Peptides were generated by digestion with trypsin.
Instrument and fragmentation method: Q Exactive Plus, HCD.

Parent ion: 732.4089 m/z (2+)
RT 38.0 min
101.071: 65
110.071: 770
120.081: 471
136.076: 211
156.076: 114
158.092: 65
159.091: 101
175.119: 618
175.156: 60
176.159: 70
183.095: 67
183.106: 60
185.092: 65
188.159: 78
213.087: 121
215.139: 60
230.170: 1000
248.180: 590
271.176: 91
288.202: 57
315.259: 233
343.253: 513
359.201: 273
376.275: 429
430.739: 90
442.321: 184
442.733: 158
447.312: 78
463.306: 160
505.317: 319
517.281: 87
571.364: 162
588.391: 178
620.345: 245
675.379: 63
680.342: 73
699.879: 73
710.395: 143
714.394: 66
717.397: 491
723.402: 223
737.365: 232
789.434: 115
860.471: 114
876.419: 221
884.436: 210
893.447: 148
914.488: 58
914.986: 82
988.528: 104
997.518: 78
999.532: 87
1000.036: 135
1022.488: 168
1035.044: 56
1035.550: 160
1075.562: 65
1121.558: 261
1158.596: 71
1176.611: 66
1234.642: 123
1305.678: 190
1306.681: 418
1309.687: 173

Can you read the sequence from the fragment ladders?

The precursor at m/z 732.4089, charge 2+, has a neutral mass of 1462.803 Da.

y ladder (C-terminus first), start = water + proton (19.018):
y1 175.119: +156.101 = R
y2 288.202: +113.083 = L/I
y? 675.379: +387.177 = an unread stretch
y? 893.447: +218.068 = a gap consistent with A + M(+15.99), or M + S
y? 1022.488: +129.041 = E
y? 1121.558: +99.070 = V
Remainder from the last y ion to MH+: 342.25 = L/I with the terminal +229.16

b series, reading in from the N-terminus, initial value a proton (1.007):
b1 343.253: +342.246 = L/I with the terminal +229.16
b2 442.321: +99.068 = V
b3 571.364: +129.043 = E
b? 789.434: +218.070 = a gap consistent with A + M(+15.99), or M + S
b? 860.471: +71.037 = A
b? 988.528: +128.057 = Q
b? 1075.562: +87.034 = S
b? 1176.611: +101.049 = T
Gap from the last b ion to MH+ - H2O: 269.19 = a gap consistent with L/I + R

Sequence with mass gaps: (+229.16)-LVE[218.070 Da]AQSTLR. L is written for L/I.

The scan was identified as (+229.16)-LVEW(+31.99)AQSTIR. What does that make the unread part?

218.070 = W(+31.99) (calculated 218.069)
Total: 1462.798 Da calculated, 1462.803 Da from the precursor.

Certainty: probable, 90%
Marked peaks: [(175.119, "y1"), (288.202, "y2"), (675.379, "y6"), (893.447, "y7"), (1022.488, "y8"), (1121.558, "y9"), (343.253, "b1"), (442.321, "b2"), (571.364, "b3"), (789.434, "b4"), (860.471, "b5"), (988.528, "b6"), (1075.562, "b7"), (1176.611, "b8"), (158.092, "y1-NH3"), (271.176, "y2-NH3"), (876.419, "y7-NH3"), (1158.596, "b8-H2O"), (315.259, "a1"), (723.402, "precursor-H2O++"), (101.071, "immonium Q"), (159.091, "immonium W"), (230.170, "cleaved tag")]